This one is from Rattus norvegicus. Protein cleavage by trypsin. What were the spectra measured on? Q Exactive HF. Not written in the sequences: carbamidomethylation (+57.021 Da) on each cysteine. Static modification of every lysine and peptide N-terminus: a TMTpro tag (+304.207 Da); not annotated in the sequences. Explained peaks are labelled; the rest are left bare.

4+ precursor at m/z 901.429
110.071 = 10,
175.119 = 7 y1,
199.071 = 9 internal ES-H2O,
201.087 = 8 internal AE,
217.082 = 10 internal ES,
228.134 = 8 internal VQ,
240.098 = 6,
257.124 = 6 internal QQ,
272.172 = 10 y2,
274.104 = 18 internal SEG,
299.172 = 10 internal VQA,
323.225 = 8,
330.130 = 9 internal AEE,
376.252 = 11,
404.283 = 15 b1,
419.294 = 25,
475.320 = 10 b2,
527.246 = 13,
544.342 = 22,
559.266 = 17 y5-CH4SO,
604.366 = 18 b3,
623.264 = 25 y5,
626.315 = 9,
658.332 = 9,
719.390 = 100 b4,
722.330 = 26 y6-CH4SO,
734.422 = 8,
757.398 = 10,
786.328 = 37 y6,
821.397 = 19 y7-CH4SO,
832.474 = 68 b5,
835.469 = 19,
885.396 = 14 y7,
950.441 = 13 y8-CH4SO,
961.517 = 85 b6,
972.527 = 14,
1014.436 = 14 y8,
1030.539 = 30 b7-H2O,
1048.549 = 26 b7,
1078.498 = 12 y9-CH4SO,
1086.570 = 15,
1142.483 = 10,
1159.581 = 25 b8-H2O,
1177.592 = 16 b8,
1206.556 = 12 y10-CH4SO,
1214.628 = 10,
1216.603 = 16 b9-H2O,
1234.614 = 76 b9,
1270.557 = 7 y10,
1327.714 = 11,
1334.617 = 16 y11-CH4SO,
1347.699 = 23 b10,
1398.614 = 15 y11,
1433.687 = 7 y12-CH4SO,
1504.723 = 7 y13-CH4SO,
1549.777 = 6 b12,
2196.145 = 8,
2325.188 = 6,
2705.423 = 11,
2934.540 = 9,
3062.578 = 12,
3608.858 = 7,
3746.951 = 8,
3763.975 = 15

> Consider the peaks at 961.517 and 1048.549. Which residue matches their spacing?
The spacing comes out at 87.032. That corresponds to serine (S), residue mass 87.032.

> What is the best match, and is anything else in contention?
{"VAEDLESEGLMAEEVQAVQQQEVYGM[+15.9949]M[+15.9949]PR": "99%"}

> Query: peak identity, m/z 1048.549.
The ion b7 accounts for m/z 1048.549: the first 7 residues (VAEDLES), charge 1+.